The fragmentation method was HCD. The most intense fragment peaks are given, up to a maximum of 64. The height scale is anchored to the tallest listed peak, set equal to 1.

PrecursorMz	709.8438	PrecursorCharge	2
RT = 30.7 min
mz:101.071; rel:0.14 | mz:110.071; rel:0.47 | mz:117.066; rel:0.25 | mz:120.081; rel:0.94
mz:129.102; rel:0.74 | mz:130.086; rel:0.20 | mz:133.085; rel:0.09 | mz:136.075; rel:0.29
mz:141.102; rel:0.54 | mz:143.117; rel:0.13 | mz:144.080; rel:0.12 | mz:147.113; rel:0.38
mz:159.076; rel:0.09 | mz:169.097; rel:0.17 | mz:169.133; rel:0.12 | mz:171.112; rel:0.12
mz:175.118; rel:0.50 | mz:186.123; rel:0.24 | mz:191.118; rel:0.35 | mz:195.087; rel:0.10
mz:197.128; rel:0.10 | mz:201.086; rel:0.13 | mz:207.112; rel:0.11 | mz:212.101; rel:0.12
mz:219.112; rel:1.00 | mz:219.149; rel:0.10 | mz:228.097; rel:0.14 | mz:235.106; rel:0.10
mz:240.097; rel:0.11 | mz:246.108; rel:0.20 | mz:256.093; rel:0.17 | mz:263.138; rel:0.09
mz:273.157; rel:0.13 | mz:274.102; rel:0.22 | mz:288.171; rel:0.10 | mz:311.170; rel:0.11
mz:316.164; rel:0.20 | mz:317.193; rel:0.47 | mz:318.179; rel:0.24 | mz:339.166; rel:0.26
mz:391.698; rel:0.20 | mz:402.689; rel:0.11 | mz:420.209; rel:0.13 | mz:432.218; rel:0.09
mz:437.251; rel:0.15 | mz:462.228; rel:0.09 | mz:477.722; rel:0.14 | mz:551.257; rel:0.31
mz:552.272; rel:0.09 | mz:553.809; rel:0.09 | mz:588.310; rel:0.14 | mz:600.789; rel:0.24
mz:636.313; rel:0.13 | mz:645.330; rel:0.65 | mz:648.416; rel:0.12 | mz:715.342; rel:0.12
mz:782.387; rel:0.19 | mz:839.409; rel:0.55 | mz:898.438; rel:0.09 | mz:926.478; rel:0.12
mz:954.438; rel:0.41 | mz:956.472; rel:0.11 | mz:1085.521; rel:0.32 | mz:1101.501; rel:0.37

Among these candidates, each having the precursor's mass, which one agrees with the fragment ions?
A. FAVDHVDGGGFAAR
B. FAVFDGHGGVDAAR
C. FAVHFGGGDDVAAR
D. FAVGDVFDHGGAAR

Choice B (FAVFDGHGGVDAAR). Matching b and y ions: 8 for A, 17 for B, 8 for C and 8 for D.

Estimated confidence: 99%
Identified fragments: {"immonium H": 110.071, "immonium F": 120.081, "int(AV-CO)": 143.117, "int(AV)": 171.112, "y1+": 175.118, "a2+": 191.118, "int(GH)": 195.087, "b2+": 219.112, "y3+": 317.193, "b3+": 318.179, "y8++": 391.698, "y9++": 420.209, "y4+": 432.218, "y10++": 477.722, "y11++": 551.257, "y6+": 588.310, "y12++": 600.789, "y13++": 636.313, "y7+": 645.330, "y8+": 782.387, "y9+": 839.409, "y10+": 954.438, "y11+": 1101.501}